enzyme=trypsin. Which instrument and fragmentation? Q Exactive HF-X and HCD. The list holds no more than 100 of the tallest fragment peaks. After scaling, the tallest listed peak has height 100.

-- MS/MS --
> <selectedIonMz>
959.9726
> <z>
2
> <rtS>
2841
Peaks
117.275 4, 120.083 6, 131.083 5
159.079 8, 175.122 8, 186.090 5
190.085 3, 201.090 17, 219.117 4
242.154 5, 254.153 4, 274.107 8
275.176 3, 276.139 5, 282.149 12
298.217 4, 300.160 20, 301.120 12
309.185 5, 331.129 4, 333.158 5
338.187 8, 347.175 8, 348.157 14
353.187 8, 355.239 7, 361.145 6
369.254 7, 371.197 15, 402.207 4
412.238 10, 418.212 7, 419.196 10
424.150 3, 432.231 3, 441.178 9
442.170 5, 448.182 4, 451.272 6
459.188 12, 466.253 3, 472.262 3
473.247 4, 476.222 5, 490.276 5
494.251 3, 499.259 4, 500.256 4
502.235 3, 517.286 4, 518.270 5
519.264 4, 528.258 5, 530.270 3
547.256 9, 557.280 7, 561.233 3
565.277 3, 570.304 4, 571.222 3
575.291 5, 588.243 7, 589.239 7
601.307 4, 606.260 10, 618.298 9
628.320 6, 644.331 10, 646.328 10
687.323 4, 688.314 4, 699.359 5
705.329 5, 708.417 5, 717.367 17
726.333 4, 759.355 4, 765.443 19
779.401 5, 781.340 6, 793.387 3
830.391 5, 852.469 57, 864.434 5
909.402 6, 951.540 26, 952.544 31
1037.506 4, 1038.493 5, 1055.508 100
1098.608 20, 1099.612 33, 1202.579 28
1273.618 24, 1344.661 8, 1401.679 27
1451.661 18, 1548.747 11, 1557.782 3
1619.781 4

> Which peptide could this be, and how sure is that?
1. EAVAFGAAFPGAADTMHQK, firm

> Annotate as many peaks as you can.
y2	275.176
y3	412.238
y5	644.331
y6	759.355
y7	830.391
y10	1055.508
y10++	528.258
y11	1202.579
y12	1273.618
y13	1344.661
y14	1401.679
y15	1548.747
y16	1619.781
b2	201.090
b3	300.160
b4	371.197
b5	518.270
b6	575.291
b7	646.328
b8	717.367
b9	864.434
y10-H2O	1037.506
b3-H2O	282.149
b4-H2O	353.187
b5-H2O	500.256
b6-H2O	557.280
b7-H2O	628.320
b8-H2O	699.359
a5	490.276
int AF	219.117
int AVA	242.154
int AFG	276.139
int AFGA	347.175
immonium F	120.083

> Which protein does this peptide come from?
Putative promiscuous peptidase/deacylase (BTBSAS_100030, A0A2X0S351, Brochothrix thermosphacta), residues 425 to 443; it is shared, with other genes numbering 1.

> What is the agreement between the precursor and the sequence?
Compared with the calculated m/z (959.9594), the error amounts to +13.7 ppm.